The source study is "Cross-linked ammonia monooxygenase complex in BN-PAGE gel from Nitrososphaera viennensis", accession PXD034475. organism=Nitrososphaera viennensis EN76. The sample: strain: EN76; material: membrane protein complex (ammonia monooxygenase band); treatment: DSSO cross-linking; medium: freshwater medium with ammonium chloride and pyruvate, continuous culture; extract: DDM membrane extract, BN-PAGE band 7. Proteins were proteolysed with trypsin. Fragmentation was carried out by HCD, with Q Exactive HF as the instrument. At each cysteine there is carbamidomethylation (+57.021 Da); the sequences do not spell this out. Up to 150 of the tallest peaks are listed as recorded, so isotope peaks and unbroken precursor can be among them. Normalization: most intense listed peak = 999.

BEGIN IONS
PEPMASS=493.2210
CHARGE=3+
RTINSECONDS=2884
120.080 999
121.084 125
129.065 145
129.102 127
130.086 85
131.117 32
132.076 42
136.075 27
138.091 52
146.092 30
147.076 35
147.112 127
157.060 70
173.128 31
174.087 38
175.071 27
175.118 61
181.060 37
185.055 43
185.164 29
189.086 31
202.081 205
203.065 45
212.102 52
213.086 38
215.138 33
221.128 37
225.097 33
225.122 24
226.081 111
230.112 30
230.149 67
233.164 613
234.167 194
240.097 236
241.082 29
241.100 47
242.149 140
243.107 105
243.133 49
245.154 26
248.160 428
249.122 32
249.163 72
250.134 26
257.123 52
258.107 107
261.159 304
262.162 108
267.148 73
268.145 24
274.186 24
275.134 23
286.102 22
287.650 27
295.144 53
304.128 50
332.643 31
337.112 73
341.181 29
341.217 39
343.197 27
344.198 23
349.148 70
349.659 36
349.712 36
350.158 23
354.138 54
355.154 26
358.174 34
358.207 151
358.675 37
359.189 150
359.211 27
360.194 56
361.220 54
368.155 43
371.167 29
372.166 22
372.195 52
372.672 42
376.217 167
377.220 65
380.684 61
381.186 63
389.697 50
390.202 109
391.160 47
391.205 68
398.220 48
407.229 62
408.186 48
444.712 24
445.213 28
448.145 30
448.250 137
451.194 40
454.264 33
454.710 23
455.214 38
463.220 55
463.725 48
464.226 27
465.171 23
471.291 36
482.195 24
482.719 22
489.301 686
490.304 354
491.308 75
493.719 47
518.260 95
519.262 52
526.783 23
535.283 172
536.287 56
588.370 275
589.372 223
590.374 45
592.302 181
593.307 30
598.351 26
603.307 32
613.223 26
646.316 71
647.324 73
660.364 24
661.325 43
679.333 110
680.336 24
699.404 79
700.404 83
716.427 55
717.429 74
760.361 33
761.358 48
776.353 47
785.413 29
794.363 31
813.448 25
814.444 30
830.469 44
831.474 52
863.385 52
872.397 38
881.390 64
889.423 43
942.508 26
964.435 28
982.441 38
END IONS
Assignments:
175.118  y1
274.186  y2
361.220  y3
448.250  y4
535.283  y5
268.145  y5++
592.302  y6
679.333  y7
794.363  y8
881.390  y9
982.441  y10
202.081  b2
349.148  b3
518.260  y5-NH3
287.650  y6-H2O++
661.325  y7-H2O
776.353  y8-H2O
863.385  y9-H2O
964.435  y10-H2O
482.719  y10-H2O++
185.055  b2-NH3
174.087  a2
120.080  Imm-F
121.084  Imm-F iso1
519.262  y5-NH3 iso1
536.287  y5 iso1
593.307  y6 iso1
680.336  y7 iso1
Proposed sequence: SNFFTSDSGSSSVR
ID confidence: 0.99
Mods: none | Elemental formula: C61H92N18O25 | Calculated mass: 1476.6481 Da | Error: -4.7 ppm | Explained intensity: 24% | Backbone bonds with an ion: 12 of 13 | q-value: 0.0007 | Protein match: Peptide/opine/nickel ABC uptake transporter, permease protein (appB, A0A060HH10) | Position in protein: 106-119 | Measured neutral mass: 1476.641 Da
Likely co-fragmented peptide: FLEQQNQVLQTK (3+), giving y1 147.112, y2 248.160, b2 261.159, y3 376.217, b3 390.202, y4 489.301, y5 588.370, b5 646.316, y6 716.427, b6 760.361, y7 830.469